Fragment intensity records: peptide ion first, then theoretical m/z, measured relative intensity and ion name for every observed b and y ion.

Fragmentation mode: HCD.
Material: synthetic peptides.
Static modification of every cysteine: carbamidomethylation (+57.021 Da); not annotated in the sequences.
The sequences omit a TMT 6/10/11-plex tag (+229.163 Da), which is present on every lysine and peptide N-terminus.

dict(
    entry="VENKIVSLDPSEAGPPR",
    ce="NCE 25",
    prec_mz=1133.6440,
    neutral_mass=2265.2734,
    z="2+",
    ms2={329.239: (20, "b1"), 369.224: (20, "y3"), 426.246: (10, "y4"), 458.281: (20, "b2"), 497.283: (70, "y5"), 810.410: (1000, "y8"), 905.007: (40, "y15++"), 925.437: (20, "y9"), 929.582: (30, "b4"), 969.528: (20, "y16++"), 1038.521: (10, "y10"), 1042.666: (30, "b5"), 1141.734: (40, "b6"), 1224.622: (20, "y12"), 1228.767: (20, "b7"), 1337.706: (10, "y13"), 1341.851: (20, "b8"), 1456.878: (310, "b9")}
)

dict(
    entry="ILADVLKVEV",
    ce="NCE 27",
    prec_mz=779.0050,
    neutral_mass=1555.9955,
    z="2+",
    ms2={343.254: (440, "b1"), 456.338: (260, "b2"), 527.375: (130, "b3"), 606.410: (460, "b7++"), 642.402: (280, "b4"), 655.944: (820, "b8++"), 703.455: (110, "y4"), 720.466: (1000, "b9++"), 741.471: (130, "b5"), 816.539: (140, "y5"), 854.555: (120, "b6"), 915.608: (320, "y6"), 1030.635: (180, "y7"), 1101.672: (130, "y8"), 1214.756: (350, "y9")}
)

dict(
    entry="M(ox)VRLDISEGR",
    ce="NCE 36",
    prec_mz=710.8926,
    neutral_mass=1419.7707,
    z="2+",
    ms2={175.119: (390, "y1"), 232.140: (1000, "y2"), 361.183: (30, "y3"), 377.206: (30, "b1"), 430.747: (30, "b5++"), 448.215: (60, "y4"), 473.259: (20, "y8++"), 522.793: (190, "y9++"), 561.299: (1000, "y5"), 595.326: (40, "b8++"), 623.837: (30, "b9++"), 676.326: (60, "y6"), 789.410: (100, "y7"), 860.486: (200, "b5"), 945.511: (20, "y8"), 1044.580: (50, "y9"), 1189.645: (110, "b8"), 1246.666: (40, "b9")}
)

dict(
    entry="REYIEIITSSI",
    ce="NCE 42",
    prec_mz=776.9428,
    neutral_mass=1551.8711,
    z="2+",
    ms2={132.102: (80, "y1"), 219.134: (160, "y2"), 306.166: (10, "y3"), 386.271: (50, "b1"), 460.756: (1000, "b5++"), 515.314: (30, "b2"), 517.298: (290, "b6++"), 573.840: (90, "b7++"), 624.363: (20, "b8++"), 678.377: (40, "b3"), 791.461: (40, "b4"), 920.504: (480, "b5"), 1033.588: (150, "b6"), 1146.672: (20, "b7")}
)

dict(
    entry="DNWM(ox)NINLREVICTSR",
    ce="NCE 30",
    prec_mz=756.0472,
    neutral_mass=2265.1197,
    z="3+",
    ms2={175.119: (40, "y1"), 345.197: (40, "b1"), 735.382: (1000, "y6"), 864.424: (20, "y7"), 872.456: (20, "b12++")}
)

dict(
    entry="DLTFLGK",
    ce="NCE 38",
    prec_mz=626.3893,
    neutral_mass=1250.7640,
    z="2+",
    ms2={345.197: (1000, "b1"), 376.276: (230, "y1"), 433.297: (660, "y2"), 458.281: (350, "b2"), 546.381: (320, "y3"), 559.329: (370, "b3"), 693.450: (220, "y4"), 706.397: (290, "b4"), 794.497: (210, "y5"), 819.481: (180, "b5"), 876.503: (50, "b6"), 907.581: (150, "y6")}
)